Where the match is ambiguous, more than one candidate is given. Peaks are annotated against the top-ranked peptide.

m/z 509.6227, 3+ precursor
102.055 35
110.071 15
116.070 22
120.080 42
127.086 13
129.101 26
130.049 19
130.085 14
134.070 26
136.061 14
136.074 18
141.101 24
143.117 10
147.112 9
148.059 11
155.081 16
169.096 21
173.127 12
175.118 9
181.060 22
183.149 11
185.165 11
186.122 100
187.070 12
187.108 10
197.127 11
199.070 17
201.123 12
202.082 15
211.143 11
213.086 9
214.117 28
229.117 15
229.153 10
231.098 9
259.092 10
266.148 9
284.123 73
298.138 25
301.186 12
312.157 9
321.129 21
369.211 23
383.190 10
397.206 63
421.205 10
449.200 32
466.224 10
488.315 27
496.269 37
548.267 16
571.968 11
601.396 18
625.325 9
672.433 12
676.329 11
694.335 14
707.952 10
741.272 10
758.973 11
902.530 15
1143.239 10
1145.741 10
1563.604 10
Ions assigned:
- 175.118: y1 +R
- 488.315: y4 +TVL
- 601.396: y5 +I
- 672.433: y6 +A
- 902.530: y8 +TE
- 202.082: b2 +SN
- 625.325: b6
- 284.123: b3-NH3
- 102.055: imm E
Assignment: SNVNPLTEAITVLR, good, 90%
Modified residues: none; Calculated monoisotopic mass: 1525.8464 Da; Cleavages seen: 6 of 13; Protein: Fumarate hydratase (GXM18_17810, A0ABX6JAN3); Protein positions: 2-15; Measured neutral mass: 1525.846 Da; Stretches of unproven order: S1-N2, V3-L6, T7-E8, T11-L13

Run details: The biological source of the sample is Blautia producta ATCC 27340 = DSM 2950. The sample: strain: DSM 2950; genome: CP039126; material: cells; time: exponential phase; medium: YCFA; extract: low-molecular-weight fraction, basic depletion (ACN/TEAB). Enzyme used for proteolysis: trypsin. Ion dissociation was performed by HCD.